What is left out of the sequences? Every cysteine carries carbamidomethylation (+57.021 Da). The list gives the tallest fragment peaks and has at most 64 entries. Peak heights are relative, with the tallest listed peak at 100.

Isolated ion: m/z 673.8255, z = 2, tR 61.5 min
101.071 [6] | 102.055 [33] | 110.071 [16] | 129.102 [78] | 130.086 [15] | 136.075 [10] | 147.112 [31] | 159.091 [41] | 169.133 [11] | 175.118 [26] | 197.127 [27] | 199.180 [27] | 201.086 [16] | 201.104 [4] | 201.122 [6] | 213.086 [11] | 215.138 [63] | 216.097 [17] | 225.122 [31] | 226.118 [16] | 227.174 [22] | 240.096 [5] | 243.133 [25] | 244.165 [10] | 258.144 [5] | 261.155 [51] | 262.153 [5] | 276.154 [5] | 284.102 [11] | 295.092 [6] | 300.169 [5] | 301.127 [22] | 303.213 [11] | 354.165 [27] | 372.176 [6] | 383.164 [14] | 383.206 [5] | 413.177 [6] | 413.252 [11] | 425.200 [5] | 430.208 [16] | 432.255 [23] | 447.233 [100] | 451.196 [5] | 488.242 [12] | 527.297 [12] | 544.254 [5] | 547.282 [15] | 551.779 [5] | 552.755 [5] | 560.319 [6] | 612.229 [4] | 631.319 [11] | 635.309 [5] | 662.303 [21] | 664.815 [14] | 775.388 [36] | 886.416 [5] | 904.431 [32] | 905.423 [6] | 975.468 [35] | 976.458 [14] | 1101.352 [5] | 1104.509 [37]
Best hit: ELEAELDDERK (0.99)
Molecular formula: C55H91N15O24
Precursor error: +0.2 ppm
Order taken from the database: E1-L2
Matched peaks: 102.055 = a1; 129.102 = y1-18; 130.086 = y1-17; 147.112 = y1; 201.086 = internal EA; 215.138 = a2; 225.122 = b2-18; 243.133 = b2; 303.213 = y2; 354.165 = b3-18; 372.176 = b3; 425.200 = b4-18; 432.255 = y3; 488.242 = y8^2+; 544.254 = y9-17^2+; 547.282 = y4; 552.755 = y9^2+; 662.303 = y5; 664.815 = parent-18^2+; 775.388 = y6; 886.416 = y7-18; 904.431 = y7; 975.468 = y8; 1104.509 = y9

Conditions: Species in the dataset: Macaca mulatta and Rattus norvegicus. Recorded for this sample: material: dorsolateral prefrontal cortex; time: 19.5 years of age; age group: aged, low tau phosphorylation; extract: heat-stable fraction, total lysate (unenriched). Digestion of the proteins employed trypsin. For these measurements the instrument was Q Exactive.